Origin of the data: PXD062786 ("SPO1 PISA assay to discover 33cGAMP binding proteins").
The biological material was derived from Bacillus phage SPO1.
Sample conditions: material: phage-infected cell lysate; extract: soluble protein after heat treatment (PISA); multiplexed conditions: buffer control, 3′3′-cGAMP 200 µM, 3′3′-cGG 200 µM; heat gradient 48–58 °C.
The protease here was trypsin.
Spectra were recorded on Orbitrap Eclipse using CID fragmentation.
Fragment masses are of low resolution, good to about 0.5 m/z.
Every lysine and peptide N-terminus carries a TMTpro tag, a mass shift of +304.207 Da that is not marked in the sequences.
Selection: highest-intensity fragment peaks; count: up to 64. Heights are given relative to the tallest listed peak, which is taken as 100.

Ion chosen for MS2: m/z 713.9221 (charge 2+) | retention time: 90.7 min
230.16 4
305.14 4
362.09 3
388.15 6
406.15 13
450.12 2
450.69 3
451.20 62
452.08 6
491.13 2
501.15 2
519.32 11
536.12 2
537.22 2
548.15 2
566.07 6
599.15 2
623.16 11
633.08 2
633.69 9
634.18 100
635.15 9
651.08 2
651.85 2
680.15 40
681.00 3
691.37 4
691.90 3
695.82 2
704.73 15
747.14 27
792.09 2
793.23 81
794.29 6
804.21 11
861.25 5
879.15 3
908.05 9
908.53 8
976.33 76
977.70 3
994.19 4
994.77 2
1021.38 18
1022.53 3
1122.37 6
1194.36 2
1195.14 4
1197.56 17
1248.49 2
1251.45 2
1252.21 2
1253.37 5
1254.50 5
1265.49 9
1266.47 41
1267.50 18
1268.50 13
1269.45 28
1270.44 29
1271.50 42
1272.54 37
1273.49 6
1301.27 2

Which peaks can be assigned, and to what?
y1	451.20
y2	566.07
y3	623.16
y4	680.15
y5	793.23
y6	908.05
y7	1021.38
b1	406.15
b2	519.32
b3	634.18
b4	747.14
b5	804.21
b6	861.25
b7	976.33
b2-H2O	501.15
a2	491.13
p-H2O++	704.73
y1 isotope	452.08
b3 isotope	635.15
y4 isotope	681.00
y5 isotope	794.29
y7 isotope	1022.53

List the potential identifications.
- TLDIGGDK - 99%

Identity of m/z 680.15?
For m/z 680.15, the assignment is y4: the last 4 residues (GGDK), charge 1+.

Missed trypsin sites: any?
No.

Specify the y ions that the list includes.
y1, y2, y3, y4, y5, y6 and y7.